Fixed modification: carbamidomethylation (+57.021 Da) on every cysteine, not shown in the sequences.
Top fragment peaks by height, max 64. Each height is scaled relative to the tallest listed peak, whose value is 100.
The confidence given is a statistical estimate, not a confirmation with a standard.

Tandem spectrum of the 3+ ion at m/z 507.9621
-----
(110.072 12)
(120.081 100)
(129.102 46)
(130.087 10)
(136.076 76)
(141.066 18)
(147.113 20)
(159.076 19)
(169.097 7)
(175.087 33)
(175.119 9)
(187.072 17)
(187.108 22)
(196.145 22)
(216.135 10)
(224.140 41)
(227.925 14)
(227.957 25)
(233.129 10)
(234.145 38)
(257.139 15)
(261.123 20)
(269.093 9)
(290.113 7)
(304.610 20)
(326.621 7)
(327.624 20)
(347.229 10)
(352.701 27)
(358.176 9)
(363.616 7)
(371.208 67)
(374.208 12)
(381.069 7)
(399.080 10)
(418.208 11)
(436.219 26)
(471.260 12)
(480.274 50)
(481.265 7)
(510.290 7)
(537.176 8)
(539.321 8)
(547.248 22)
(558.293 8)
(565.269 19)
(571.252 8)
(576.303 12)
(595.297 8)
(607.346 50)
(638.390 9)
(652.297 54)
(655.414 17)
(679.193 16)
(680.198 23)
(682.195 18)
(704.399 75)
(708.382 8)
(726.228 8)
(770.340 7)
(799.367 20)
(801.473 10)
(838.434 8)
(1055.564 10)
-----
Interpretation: VKITVNYPPYISK (99%)
Modifications: none; Formula: C73H116N16O19; Calculated monoisotopic mass: 1520.8603 Da; Explained intensity: 33%; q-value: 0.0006; Residues whose order the peaks leave open: V1-N6
Labelled peaks:
-----
(110.072 12) (?)
(120.081 100) (?)
(129.102 46) (y1-H2O)
(130.087 10) (y1-NH3)
(136.076 76) (imm. Y)
(141.066 18) (?)
(147.113 20) (y1)
(159.076 19) (?)
(169.097 7) (?)
(175.087 33) (?)
(175.119 9) (?)
(187.072 17) (?)
(187.108 22) (?)
(196.145 22) (?)
(216.135 10) (y2-H2O)
(224.140 41) (?)
(227.925 14) (?)
(227.957 25) (?)
(233.129 10) (?)
(234.145 38) (y2)
(257.139 15) (?)
(261.123 20) (?)
(269.093 9) (?)
(290.113 7) (?)
(304.610 20) (?)
(326.621 7) (?)
(327.624 20) (?)
(347.229 10) (y3)
(352.701 27) (y6++)
(358.176 9) (int(YPP))
(363.616 7) (?)
(371.208 67) (?)
(374.208 12) (int(PYI))
(381.069 7) (?)
(399.080 10) (?)
(418.208 11) (?)
(436.219 26) (?)
(471.260 12) (int(PPYI))
(480.274 50) (?)
(481.265 7) (?)
(510.290 7) (y4)
(537.176 8) (?)
(539.321 8) (?)
(547.248 22) (?)
(558.293 8) (int(PPYIS))
(565.269 19) (?)
(571.252 8) (?)
(576.303 12) (?)
(595.297 8) (?)
(607.346 50) (y5)
(638.390 9) (b6-NH3)
(652.297 54) (?)
(655.414 17) (b6)
(679.193 16) (?)
(680.198 23) (?)
(682.195 18) (?)
(704.399 75) (y6)
(708.382 8) (?)
(726.228 8) (?)
(770.340 7) (?)
(799.367 20) (?)
(801.473 10) (?)
(838.434 8) (?)
(1055.564 10) (?)
-----

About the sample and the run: The study covers Mus musculus and Heterocephalus glaber. Experimental condition: extract: in-gel tryptic digest. The protease here was trypsin. Instrument used: Orbitrap Exploris 480. Fragmentation used: HCD.